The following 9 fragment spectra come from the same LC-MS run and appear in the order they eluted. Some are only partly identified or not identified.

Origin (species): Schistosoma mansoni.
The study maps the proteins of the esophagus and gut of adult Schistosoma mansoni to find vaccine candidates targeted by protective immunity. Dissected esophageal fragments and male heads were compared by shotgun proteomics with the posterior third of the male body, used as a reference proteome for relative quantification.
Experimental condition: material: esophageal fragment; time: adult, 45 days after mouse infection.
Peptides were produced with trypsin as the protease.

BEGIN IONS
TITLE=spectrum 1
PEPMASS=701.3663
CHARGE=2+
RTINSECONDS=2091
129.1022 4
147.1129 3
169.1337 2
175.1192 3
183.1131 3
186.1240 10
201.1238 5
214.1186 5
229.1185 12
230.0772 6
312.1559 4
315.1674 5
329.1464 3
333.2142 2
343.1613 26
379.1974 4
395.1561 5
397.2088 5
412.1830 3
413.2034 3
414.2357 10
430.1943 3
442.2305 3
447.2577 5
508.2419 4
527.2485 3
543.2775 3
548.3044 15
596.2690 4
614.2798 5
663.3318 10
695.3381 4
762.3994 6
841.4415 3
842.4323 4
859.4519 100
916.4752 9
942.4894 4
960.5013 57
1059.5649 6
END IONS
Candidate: LDNVTPVN(+0.98)TNSVK (confidence 99%)
Fragment assignments: 147.11 [y1 +K]; 333.21 [y3 +SV]; 447.26 [y4 +N]; 548.30 [y5 +T]; 663.33 [y6 +N(+0.98)]; 762.40 [y7 +V]; 859.45 [y8 +P]; 960.50 [y9 +T]; 1059.56 [y10 +V]; 229.12 [b2 +LD]; 343.16 [b3 +N]; 442.23 [b4 +V]; 543.28 [b5 +T]; 129.10 [y1-18]; 841.44 [y8-18]; 842.43 [y8-17]; 942.49 [y9-18]; 201.12 [a2]; 315.17 [a3]; 414.24 [a4]; 186.12 [int. NV-28]; 214.12 [int. NV]; 230.08 [int. DN]; 312.16 [int. PVN(+0.98)]; 329.15 [int. DNV]; 413.20 [int. TPVN(+0.98)]; 430.19 [int. DNVT]; 527.25 [int. PVN(+0.98)TN]; 614.28 [int. PVN(+0.98)TNS]

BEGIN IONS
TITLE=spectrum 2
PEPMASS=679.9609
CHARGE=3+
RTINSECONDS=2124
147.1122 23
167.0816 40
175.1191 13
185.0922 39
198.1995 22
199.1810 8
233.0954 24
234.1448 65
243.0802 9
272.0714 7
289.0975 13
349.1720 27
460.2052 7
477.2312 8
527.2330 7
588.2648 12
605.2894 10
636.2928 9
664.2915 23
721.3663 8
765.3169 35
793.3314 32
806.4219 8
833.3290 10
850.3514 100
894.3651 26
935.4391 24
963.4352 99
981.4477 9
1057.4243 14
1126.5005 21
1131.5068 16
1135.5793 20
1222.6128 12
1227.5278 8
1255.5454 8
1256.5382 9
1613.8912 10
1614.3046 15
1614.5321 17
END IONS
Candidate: EMGNIHEGLYEC(+57.02)QQN(+0.98)SK (confidence 99%)
Fragment assignments: 147.11 [y1 +K]; 234.14 [y2 +S]; 349.17 [y3 +N(+0.98)]; 477.23 [y4 +Q]; 605.29 [y5 +Q]; 765.32 [y6 +C(+57.02)]; 894.37 [y7 +E]; 1057.42 [y8 +Y]; 1227.53 [y10 +GL]; 981.45 [b9]; 460.21 [y4-17]; 588.26 [y5-17]; 243.08 [b2-18]; 527.23 [b5-18]; 664.29 [b6-18]; 793.33 [b7-18]; 850.35 [b8-18]; 963.44 [b9-18]; 1126.50 [b10-18]; 1255.55 [b11-18]; 1256.54 [b11-17]; 233.10 [a2]; 289.10 [int. C(+57.02)Q]

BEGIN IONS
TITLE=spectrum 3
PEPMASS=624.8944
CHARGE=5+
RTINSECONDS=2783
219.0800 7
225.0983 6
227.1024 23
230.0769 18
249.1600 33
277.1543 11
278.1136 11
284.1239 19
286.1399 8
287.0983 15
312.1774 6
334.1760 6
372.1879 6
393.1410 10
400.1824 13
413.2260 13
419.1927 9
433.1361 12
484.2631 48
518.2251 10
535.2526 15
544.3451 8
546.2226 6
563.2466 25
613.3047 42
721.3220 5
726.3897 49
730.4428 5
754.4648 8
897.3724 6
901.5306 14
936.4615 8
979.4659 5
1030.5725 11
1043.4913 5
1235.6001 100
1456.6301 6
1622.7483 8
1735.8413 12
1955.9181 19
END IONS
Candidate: unassigned

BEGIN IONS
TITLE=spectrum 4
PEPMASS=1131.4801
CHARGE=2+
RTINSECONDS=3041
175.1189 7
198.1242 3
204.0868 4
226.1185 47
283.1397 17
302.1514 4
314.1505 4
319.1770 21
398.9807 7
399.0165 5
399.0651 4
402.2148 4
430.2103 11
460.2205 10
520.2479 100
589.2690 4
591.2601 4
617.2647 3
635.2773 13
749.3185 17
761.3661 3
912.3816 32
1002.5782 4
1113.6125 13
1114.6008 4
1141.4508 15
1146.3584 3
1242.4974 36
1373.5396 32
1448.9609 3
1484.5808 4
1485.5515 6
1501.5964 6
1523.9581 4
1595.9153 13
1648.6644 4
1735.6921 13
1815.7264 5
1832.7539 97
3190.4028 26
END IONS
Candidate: FGPQPSFQMTNDYNN(+0.98)GSNSR (confidence 99%)
Fragment assignments: 175.12 [y1 +R]; 520.25 [y5]; 635.28 [y6 +N(+0.98)]; 749.32 [y7 +N]; 912.38 [y8 +Y]; 1141.45 [y10 +ND]; 1242.50 [y11 +T]; 1373.54 [y12 +M]; 1501.60 [y13 +Q]; 1648.66 [y14 +F]; 1735.69 [y15 +S]; 1832.75 [y16 +P]; 302.15 [b3 +FGP]; 430.21 [b4 +Q]; 761.37 [b7 +PSF]; 617.26 [y6-18]; 1484.58 [y13-17]; 1815.73 [y16-17]; 402.21 [a4]; 198.12 [int. PQ-28]; 226.12 [int. PQ]; 283.14 [int. GPQ]; 460.22 [int. QPSF]; 591.26 [int. PSFQM]

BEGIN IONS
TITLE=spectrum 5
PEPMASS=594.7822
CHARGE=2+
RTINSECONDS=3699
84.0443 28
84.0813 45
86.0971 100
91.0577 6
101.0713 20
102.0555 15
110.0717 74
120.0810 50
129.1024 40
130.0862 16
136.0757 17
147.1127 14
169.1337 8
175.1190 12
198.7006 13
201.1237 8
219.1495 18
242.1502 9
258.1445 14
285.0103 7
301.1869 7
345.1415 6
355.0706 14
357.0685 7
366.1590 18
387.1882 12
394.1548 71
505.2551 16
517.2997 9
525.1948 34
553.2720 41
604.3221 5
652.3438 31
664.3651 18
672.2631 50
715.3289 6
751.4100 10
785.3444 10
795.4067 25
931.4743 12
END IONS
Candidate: C(+39.99)LHMFLQEK (confidence 70%)
Fragment assignments: 147.11 [y1 +K]; 517.30 [y4 +LQE]; 664.37 [y5 +F]; 795.41 [y6 +M]; 394.15 [b3 +C(+39.99)LH]; 525.19 [b4 +M]; 672.26 [b5 +F]; 785.34 [b6 +L]; 129.10 [y1-18]; 130.09 [y1-17]; 258.14 [y2-18]; 387.19 [y3-17]; 366.16 [a3]; 242.15 [int. LQ]; 84.04 [E-18 immonium]; 84.08 [K-17 immonium]; 86.10 [L/I immonium]; 101.07 [Q immonium]; 102.06 [E immonium]; 110.07 [H immonium]; 120.08 [F immonium]

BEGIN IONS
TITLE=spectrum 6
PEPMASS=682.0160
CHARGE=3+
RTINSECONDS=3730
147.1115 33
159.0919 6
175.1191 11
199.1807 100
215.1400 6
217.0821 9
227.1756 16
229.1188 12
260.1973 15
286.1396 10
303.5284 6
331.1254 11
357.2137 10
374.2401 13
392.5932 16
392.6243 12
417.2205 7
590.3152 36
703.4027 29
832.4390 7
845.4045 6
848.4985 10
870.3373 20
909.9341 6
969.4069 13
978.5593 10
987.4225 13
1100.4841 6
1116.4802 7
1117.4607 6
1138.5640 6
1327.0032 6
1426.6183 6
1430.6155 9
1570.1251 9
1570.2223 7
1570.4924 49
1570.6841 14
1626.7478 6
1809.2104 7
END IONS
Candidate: LLQN(+0.98)GDRWEVEISENLK (confidence 90%)
Fragment assignments: 147.11 [y1 +K]; 260.20 [y2 +L]; 374.24 [y3 +N]; 590.32 [y5 +SE]; 703.40 [y6 +I]; 832.44 [y7 +E]; 845.40 [y14^2]; 227.18 [b2 +LL]; 357.21 [y3-17]; 199.18 [a2]; 217.08 [int. SE]; 229.12 [int. EV]; 331.13 [int. SEN]; 159.09 [W immonium]

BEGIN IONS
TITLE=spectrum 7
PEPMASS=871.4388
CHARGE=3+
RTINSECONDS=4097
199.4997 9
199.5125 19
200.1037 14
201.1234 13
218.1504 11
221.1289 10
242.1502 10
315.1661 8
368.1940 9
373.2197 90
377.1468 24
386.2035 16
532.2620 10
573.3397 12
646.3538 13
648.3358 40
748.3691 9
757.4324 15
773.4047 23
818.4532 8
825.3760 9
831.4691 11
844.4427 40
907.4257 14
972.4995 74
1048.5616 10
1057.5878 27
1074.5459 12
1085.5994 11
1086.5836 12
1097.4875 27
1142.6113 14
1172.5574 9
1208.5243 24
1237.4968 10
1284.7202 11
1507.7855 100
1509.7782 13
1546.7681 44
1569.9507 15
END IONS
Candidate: NRFNLQAQLTSLQMDYDNLQAK picked at isotope +1 (confidence 90%)
Fragment assignments: 218.15 [y2 +AK]; 573.34 [y5 +NLQ]; 1097.49 [y9]; 532.26 [b4]; 773.40 [b6 +LQ]; 844.44 [b7 +A]; 972.50 [b8 +Q]; 201.12 [y2-17]; 1208.52 [y10-17]

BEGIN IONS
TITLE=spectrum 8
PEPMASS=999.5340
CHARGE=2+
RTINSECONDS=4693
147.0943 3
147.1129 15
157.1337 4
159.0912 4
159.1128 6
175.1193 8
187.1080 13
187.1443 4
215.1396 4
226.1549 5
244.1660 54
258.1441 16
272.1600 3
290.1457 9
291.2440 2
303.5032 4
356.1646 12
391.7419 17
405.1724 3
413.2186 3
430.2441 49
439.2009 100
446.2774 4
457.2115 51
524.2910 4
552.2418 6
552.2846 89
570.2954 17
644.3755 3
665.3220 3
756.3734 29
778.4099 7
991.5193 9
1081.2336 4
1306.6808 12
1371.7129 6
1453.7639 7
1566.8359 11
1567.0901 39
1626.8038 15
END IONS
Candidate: SVALSSFSNINVLLFDDR picked at isotope +1 (confidence 90%)
Fragment assignments: 175.12 [y1 +R]; 290.15 [y2 +D]; 405.17 [y3 +D]; 552.24 [y4 +F]; 665.32 [y5 +L]; 778.41 [y6 +L]; 991.52 [y8 +NV]; 1626.80 [y14]; 187.11 [b2 +SV]; 258.14 [b3 +A]; 159.11 [a2]

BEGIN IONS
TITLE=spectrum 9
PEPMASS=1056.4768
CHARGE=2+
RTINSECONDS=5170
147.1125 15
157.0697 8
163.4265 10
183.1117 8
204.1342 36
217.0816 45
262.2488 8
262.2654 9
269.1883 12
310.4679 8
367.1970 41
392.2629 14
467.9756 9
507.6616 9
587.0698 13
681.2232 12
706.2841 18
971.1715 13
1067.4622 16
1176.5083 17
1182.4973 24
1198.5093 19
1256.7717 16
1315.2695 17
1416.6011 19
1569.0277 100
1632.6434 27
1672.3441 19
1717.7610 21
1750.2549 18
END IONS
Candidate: SEIDLQDIMDAYESIYGK + a sodium ion in place of a proton (+21.982 Da) (site open) (confidence 90%)
Fragment assignments: 147.11 [y1 +K]; 204.13 [y2 +G]; 367.20 [y3 +Y]; 1067.46 [y9]; 1198.51 [y10 +M]; 217.08 [b2 +SE]; 1182.50 [b10]; 1416.60 [b12 +AY]